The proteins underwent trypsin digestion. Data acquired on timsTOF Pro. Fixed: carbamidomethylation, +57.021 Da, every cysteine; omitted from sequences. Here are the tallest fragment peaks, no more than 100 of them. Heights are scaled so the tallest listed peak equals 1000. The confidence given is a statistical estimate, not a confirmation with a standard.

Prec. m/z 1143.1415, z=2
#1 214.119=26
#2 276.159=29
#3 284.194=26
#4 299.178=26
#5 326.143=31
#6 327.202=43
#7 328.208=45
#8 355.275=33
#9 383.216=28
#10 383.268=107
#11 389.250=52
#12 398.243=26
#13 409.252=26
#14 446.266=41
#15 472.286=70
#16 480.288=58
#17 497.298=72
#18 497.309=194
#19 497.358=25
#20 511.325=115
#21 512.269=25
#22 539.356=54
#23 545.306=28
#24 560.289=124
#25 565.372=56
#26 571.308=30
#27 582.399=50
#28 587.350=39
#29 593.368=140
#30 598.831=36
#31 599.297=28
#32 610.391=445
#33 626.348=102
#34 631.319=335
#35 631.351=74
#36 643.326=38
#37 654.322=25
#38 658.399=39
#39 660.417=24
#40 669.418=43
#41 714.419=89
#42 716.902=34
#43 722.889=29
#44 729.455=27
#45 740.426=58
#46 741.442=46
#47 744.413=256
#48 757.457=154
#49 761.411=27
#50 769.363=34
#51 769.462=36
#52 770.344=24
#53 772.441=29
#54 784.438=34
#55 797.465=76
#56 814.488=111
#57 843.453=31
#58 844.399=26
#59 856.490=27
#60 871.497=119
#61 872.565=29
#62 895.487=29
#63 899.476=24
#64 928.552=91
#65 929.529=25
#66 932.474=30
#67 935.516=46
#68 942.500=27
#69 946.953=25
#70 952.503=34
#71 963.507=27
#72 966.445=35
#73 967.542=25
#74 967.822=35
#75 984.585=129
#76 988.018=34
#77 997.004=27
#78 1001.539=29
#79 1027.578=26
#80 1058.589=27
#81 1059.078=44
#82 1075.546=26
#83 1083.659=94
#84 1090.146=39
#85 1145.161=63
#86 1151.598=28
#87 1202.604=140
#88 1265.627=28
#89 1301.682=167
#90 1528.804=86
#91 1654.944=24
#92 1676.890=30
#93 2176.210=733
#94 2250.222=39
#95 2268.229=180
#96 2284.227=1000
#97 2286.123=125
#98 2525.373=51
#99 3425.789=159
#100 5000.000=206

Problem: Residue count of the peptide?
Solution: Residue count: 22.

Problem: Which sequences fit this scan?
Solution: AVLVNIFGGIVNCAIIANGIEK
Match probability: 99%
Not ruled out: none

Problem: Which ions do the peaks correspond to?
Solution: 610.391 [b6]; 744.413 [y7]; 497.309 [b5]; 1301.682 [y12]; 757.457 [b7]; 1202.604 [y11]; 593.368 [b6-NH3]; 984.585 [b10]; 871.497 [b9]; 814.488 [b8]; 383.268 [b4]; 1083.659 [b11]; 928.552 [y9]; 1528.804 [y15]; 797.465 [b8-NH3]; 631.351 [y6]; 480.288 [b5-NH3]; 740.426 [b7-NH3]; 582.399 [a6]; 327.202 [internal LVN]; 446.266 [y4]; 276.159 [y2]; 1001.539 [y19++]; 284.194 [b3]; 967.542 [b10-NH3]; 1654.944 [b16]

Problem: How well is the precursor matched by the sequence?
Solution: Since the calculated m/z is 1143.1379, the error works out to +3.1 ppm.

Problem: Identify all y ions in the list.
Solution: y2, y4, y6, y7, y9, y11, y12, y15 and y19.

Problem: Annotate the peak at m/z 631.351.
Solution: The ion at m/z 631.351 is y6, corresponding to the last 6 residues (ANGIEK), charge 1+.

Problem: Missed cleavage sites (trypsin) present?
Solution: No, none.